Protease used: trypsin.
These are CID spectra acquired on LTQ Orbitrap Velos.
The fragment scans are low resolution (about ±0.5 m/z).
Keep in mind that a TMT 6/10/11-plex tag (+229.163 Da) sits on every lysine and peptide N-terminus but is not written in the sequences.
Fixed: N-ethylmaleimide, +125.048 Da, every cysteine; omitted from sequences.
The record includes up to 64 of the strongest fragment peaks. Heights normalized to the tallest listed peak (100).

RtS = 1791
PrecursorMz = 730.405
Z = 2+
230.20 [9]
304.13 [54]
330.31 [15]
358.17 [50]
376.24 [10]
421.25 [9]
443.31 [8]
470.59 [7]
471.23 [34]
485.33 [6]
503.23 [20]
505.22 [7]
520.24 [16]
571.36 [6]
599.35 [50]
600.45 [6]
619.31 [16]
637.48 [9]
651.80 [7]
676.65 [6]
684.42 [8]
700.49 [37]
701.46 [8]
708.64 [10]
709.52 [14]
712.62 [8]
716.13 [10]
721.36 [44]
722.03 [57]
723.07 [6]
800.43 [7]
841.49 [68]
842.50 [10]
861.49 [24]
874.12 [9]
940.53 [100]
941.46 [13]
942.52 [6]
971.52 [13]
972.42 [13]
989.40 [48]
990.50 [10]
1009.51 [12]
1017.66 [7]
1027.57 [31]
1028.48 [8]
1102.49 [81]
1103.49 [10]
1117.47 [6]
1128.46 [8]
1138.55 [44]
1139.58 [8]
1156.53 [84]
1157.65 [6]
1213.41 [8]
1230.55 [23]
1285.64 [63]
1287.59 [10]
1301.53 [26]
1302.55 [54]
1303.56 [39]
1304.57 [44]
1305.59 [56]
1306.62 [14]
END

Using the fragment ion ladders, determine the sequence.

The 2+ precursor at m/z 730.405 corresponds to a neutral mass of 1458.795 Da.

Reading from the C-terminal end, the y series starts at water plus a proton (19.018):
y2 304.13: +285.11 = possibly C(+125.05) + G, or E + R, or V + W
y4 520.24: +216.11 = possibly D + T, or E + S
y5 619.31: +99.07 = V
y7 861.49: +242.18 = possibly E + L/I, or N + Q
y8 989.40: +127.91 = Q
y9 1102.49: +113.09 = L/I
Last y -> MH+ (whole peptide): 357.31 = Q with the terminal +229.16

The b ions, taken from the N-terminus, build up from a proton (1.007):
b1 358.17: +357.16 = Q with the terminal +229.16
b2 471.23: +113.06 = L/I
b3 599.35: +128.12 = Q
b5 841.49: +242.14 = possibly E + L/I, or N + Q
b6 940.53: +99.04 = V
b7 1027.57: +87.04 = S
b8 1156.53: +128.96 = E
b9 1285.64: +129.11 = E
From the end of the b ladder to the whole peptide (MH+, less water): 156.15 = R

Sequence with mass gaps: QLQ{242.14}VSEER. I and L are not distinguished.

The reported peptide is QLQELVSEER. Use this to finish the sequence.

EL weighs 242.127, for the gap of 242.14.
Whole peptide: calculated 1458.788 Da, measured 1458.795.

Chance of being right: 0.99
Ion assignments:
| m/z | ion |
|---|---|
| 304.13 | y2 |
| 330.31 | a1 |
| 358.17 | b1 |
| 443.31 | a2 |
| 471.23 | b2 |
| 503.23 | y4-NH3 |
| 520.24 | y4 |
| 571.36 | a3 |
| 599.35 | b3 |
| 600.45 | b3 iso1 |
| 619.31 | y5 |
| 721.36 | parent-H2O^2 |
| 841.49 | b5 |
| 842.50 | b5 iso1 |
| 861.49 | y7 |
| 940.53 | b6 |
| 941.46 | b6 iso1 |
| 971.52 | y8-H2O |
| 972.42 | y8-NH3 |
| 989.40 | y8 |
| 990.50 | y8 iso1 |
| 1009.51 | b7-H2O |
| 1027.57 | b7 |
| 1028.48 | b7 iso1 |
| 1102.49 | y9 |
| 1103.49 | y9 iso1 |
| 1156.53 | b8 |
| 1157.65 | b8 iso1 |
| 1285.64 | b9 |